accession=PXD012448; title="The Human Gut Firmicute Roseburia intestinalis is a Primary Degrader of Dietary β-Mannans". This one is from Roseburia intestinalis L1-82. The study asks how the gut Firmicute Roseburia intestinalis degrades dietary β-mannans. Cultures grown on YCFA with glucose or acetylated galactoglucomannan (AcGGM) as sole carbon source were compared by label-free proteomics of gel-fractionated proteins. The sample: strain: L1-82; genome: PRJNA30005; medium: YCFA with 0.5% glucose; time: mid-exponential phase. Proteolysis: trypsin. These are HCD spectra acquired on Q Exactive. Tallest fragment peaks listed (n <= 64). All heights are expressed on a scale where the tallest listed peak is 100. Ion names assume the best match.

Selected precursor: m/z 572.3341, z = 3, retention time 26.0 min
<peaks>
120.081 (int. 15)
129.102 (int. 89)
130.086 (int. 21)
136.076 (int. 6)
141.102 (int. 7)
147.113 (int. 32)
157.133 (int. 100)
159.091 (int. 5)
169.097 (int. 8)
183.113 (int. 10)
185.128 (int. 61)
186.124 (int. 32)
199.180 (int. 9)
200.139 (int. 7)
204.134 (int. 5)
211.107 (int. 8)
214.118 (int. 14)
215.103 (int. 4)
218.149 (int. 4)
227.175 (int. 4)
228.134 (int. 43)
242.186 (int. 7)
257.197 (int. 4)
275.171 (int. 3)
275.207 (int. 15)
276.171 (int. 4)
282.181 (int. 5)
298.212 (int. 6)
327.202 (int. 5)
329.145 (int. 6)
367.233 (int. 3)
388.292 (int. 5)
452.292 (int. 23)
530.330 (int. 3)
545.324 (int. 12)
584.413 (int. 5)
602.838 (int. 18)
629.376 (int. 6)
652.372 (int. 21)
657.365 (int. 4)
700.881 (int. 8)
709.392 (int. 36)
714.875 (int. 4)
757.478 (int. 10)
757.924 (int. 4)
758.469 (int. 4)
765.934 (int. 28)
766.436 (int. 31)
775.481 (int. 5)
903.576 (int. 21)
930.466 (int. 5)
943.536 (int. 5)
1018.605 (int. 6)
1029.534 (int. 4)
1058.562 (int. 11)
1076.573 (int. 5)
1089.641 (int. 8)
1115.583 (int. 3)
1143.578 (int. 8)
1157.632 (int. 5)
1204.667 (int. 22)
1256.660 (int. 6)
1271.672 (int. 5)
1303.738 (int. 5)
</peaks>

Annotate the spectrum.
y1 +K (147.113) | y2 +K (275.207) | y3 +L (388.292) | y5 +PV (584.413) | y7 +YR (903.576) | y7++ (452.292) | y8 +D (1018.605) | y9 +A (1089.641) | y9++ (545.324) | y10 +D (1204.667) | y10++ (602.838) | y11 +V (1303.738) | y11++ (652.372) | y12++ +N (709.392) | y13++ +L (765.934) | b2 +AL (185.128) | b3 +L (298.212) | y1-H2O (129.102) | y1-NH3 (130.086) | y2-H2O (257.197) | y12-NH3++ (700.881) | a2 (157.133) | internal NV-CO (186.124) | internal LL-CO (199.180) | internal LN-CO (200.139) | internal NV (214.118) | internal VD (215.103) | internal LL (227.175) | internal LN (228.134) | internal LK (242.186) | internal LNV (327.202) | internal NVD (329.145) | imm Y (136.076) | y13++ iso1 (766.436)

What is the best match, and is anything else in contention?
{"ALLNVDADYRPVLKK": "near certain"}

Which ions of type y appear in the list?
y1, y2, y3, y5, y7, y8, y9, y10, y11, y12 and y13.

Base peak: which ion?
At m/z 157.133 the ion is a2, which denotes the first 2 residues (AL), charge 1+, minus CO.